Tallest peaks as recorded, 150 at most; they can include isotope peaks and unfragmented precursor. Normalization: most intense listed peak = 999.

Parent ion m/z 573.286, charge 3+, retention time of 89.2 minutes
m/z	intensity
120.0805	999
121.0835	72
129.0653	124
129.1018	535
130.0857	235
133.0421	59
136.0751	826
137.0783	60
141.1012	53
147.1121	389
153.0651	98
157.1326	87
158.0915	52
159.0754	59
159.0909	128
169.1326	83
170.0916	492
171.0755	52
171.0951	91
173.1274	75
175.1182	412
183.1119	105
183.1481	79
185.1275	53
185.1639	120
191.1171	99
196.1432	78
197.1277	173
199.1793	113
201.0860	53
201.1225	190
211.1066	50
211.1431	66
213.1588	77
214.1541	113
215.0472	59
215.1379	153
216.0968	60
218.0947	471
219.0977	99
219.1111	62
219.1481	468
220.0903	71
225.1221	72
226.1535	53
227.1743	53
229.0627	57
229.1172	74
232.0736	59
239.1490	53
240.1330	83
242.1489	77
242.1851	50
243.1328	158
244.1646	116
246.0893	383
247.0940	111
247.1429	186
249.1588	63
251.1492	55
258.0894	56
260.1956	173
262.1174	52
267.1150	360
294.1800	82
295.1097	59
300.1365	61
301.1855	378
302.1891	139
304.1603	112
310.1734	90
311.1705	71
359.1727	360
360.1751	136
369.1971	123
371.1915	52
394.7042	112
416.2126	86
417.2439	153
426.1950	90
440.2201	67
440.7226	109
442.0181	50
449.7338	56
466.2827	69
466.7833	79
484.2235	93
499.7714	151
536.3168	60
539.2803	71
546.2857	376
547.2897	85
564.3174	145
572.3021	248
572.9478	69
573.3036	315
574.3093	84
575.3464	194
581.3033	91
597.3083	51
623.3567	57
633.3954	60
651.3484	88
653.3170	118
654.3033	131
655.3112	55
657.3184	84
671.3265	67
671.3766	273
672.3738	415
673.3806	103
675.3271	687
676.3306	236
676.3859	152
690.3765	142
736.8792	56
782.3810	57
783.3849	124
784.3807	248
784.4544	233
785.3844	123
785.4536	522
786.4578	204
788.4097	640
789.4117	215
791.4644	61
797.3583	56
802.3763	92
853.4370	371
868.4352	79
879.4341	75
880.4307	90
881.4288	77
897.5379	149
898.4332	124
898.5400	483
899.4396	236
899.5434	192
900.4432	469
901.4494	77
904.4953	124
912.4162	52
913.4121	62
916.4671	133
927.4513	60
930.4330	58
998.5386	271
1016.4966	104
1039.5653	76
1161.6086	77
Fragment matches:
- 175.1182: y1+
- 304.1603: y2+
- 417.2439: y3+
- 546.2857: y4+
- 675.3271: y5+
- 788.4097: y6+
- 916.4671: y7+
- 671.3265: b6+
- 802.3763: b7+
- 930.4330: b8+
- 158.0915: y1-NH3+
- 657.3184: y5-H2O+
- 899.4396: y7-NH3+
- 449.7338: y7-H2O++
- 239.1490: b2-H2O+
- 240.1330: b2-NH3+
- 120.0805: b2-H2O++
- 311.1705: b3-NH3+
- 426.1950: b4-NH3+
- 539.2803: b5-NH3+
- 653.3170: b6-H2O+
- 654.3033: b6-NH3+
- 912.4162: b8-H2O+
- 913.4121: b8-NH3+
- 371.1915: int QLE
- 547.2897: y4+ 13C
- 655.3112: b6-NH3+ 13C
- 676.3306: y5+ 13C
- 789.4117: y6+ 13C
Match: QKADLDMQLEELER - 99%
PTMs: none
Explained intensity: 24%
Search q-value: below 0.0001
Taxon: Sparus aurata
Stretches of unproven order: Q1-D6

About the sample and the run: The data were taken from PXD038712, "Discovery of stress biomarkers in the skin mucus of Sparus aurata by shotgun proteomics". The biological source of the sample is Sparus aurata. Sample conditions: material: skin mucus; treatment: hypoxia. The digesting enzyme was trypsin. Data acquired on Q Exactive.